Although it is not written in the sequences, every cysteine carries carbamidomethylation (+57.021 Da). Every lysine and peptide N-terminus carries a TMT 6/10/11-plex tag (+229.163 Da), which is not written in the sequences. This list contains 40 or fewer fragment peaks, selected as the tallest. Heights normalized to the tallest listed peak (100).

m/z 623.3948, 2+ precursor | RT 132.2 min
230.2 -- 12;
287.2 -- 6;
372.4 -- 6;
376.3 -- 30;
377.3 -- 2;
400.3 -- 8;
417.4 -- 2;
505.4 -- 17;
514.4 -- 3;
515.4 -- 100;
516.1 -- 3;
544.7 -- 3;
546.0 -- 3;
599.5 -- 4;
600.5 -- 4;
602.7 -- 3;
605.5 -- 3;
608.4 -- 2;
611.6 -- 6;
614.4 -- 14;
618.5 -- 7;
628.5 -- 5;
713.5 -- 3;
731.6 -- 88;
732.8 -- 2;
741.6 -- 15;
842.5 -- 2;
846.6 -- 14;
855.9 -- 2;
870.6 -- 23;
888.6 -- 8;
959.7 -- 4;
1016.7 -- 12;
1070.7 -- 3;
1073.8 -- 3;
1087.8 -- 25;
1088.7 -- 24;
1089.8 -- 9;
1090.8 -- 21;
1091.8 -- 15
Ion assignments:
287.2  b1
372.4  a2
376.3  y1
377.3  y1+i
400.3  b2
505.4  y2
515.4  b3
614.4  precursor-H2O(2+)
618.5  y3
628.5  b4
731.6  y4
732.8  y4+i
741.6  b5
842.5  a6
846.6  y5
870.6  b6
959.7  y6
Candidates, best first:
  GIDILEK (confidence 0.50)
  GLDLLEK (confidence 0.30)
  GIDLIEK (confidence 0.15)
The sequence fits with Ile and with Leu.

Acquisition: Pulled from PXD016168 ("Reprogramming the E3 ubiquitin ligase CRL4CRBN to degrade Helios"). Organism of origin: Homo sapiens. The sample: run type: fraction series; strain: Jurkat; material: cells; health: T-cell acute lymphoblastic leukemia cell line; time: 4 hours; tmt channels: vehicle (DMSO) x3, ALV1 1 µM, ALV2 1 µM; fraction: 13. The peptides result from digestion with trypsin. MS2 spectra: CID, acquired on Orbitrap Fusion Lumos. MS2 resolution: low (0.5 m/z tolerance).